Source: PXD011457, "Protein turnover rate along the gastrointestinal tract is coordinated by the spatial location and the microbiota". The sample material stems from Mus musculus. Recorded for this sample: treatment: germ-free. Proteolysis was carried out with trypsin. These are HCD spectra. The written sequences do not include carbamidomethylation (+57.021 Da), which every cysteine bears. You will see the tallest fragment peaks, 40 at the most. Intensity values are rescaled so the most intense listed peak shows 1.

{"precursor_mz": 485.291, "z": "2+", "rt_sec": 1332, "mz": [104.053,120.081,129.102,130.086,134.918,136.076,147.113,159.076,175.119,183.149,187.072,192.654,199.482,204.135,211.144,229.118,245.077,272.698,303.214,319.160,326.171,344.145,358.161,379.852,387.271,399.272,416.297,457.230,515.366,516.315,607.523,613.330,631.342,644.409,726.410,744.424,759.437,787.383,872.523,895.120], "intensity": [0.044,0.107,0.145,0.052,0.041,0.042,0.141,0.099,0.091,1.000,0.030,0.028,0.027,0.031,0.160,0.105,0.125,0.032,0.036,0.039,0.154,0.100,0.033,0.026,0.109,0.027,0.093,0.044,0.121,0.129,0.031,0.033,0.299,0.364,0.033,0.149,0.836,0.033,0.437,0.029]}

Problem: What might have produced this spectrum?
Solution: {"PLDEVLRK": "very high, 99%"}

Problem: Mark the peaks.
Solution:
129.102 → y1-H2O
130.086 → y1-NH3
147.113 → y1
183.149 → a2
211.144 → b2
229.118 → internal LD
245.077 → internal DE
303.214 → y2
326.171 → b3
344.145 → internal DEV
358.161 → internal LDE
399.272 → y3-NH3
416.297 → y3
457.230 → internal LDEV
515.366 → y4
644.409 → y5
759.437 → y6
872.523 → y7

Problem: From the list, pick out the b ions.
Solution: b2 and b3.

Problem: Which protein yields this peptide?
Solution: Annexin A1 (Anxa1, P10107), residues 91 to 98.

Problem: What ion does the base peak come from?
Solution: That's a2 at m/z 183.149, in other words the first 2 residues (PL), charge 1+, minus CO.

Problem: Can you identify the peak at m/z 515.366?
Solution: At m/z 515.366 the ion is y4, which denotes the last 4 residues (VLRK), charge 1+.